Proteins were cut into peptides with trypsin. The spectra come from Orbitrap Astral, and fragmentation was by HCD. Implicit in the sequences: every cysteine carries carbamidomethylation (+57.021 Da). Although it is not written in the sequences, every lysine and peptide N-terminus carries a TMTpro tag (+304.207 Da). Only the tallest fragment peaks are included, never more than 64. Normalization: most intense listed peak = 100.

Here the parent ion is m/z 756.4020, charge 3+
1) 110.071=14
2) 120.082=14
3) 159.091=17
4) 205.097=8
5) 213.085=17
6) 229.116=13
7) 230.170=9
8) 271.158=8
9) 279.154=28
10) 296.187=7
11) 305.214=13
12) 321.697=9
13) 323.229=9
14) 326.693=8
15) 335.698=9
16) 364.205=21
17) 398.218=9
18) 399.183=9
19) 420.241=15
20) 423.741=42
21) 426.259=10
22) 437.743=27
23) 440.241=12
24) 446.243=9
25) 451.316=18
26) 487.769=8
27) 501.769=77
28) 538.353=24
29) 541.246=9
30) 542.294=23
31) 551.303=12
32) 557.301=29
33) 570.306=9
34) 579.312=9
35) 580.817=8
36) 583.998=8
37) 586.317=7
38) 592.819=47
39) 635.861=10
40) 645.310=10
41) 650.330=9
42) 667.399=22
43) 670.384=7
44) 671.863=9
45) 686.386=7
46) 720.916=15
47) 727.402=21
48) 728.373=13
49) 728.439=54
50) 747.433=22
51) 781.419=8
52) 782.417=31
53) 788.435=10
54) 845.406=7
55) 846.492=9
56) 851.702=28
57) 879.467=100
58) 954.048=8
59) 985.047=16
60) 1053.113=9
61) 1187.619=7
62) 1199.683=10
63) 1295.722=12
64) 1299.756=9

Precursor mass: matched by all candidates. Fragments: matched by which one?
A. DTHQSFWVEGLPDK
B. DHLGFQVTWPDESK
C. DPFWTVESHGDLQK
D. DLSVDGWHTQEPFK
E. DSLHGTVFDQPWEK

The answer is B.

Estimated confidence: firm, 99%
Peak identities:
mz,ion
110.071,imm H
120.082,imm F
159.091,imm W
205.097,internal GF
213.085,internal PD
279.154,b_2++
305.214,tag ion
326.693,b_3-H2O++
335.698,b_3++
364.205,b_4++
420.241,b_1
437.743,b_5++
440.241,y_5++
446.243,internal LGFQ
451.316,y_1
501.769,b_6++
538.353,y_2
542.294,b_7-H2O++
551.303,b_7++
557.301,b_2
592.819,b_8-H2O++
667.399,y_3
670.384,b_3
727.402,b_4
782.417,y_4
879.467,y_5